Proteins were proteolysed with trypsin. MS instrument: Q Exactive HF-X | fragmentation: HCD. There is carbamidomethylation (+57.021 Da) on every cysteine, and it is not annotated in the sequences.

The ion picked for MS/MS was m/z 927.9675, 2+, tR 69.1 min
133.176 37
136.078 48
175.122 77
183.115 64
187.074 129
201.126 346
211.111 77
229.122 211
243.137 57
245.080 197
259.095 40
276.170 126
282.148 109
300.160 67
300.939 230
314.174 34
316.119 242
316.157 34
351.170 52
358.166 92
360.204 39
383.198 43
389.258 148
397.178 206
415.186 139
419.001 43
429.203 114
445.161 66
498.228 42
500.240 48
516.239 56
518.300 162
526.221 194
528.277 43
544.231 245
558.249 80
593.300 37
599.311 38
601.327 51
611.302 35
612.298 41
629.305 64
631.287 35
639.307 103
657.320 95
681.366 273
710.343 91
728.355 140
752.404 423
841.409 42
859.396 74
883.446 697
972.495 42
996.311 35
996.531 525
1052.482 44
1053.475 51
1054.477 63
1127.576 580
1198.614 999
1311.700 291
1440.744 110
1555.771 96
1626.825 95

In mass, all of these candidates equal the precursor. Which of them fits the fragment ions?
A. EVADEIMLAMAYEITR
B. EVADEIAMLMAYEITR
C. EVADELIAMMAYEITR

(B)

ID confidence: secure
Assigned peaks:
| m/z | ion |
|---|---|
| 1198.614 | y10 |
| 883.446 | y7 |
| 1127.576 | y9 |
| 996.531 | y8 |
| 752.404 | y6 |
| 201.126 | a2 |
| 1311.700 | y11 |
| 681.366 | y5 |
| 544.231 | b5 |
| 316.119 | int(ADE) |
| 229.122 | b2 |
| 397.178 | b4-H2O |
| 245.080 | int(DE) |
| 526.221 | b5-H2O |
| 518.300 | y4 |
| 389.258 | y3 |
| 728.355 | b7 |
| 415.186 | b4 |
| 187.074 | int(AD) |
| 276.170 | y2 |
| 429.203 | int(ADEI) |
| 1440.744 | y12 |
| 282.148 | b3-H2O |
| 639.307 | b6-H2O |
| 1555.771 | y13 |
| 657.320 | b6 |
| 358.166 | int(DEI) |
| 710.343 | b7-H2O |
| 175.122 | y1 |
| 211.111 | b2-H2O |
| 859.396 | b8 |
| 300.160 | b3 |
| 243.137 | int(EI) |
| 516.239 | a5 |
| 136.078 | imm. Y |
| 314.174 | int(EIA) |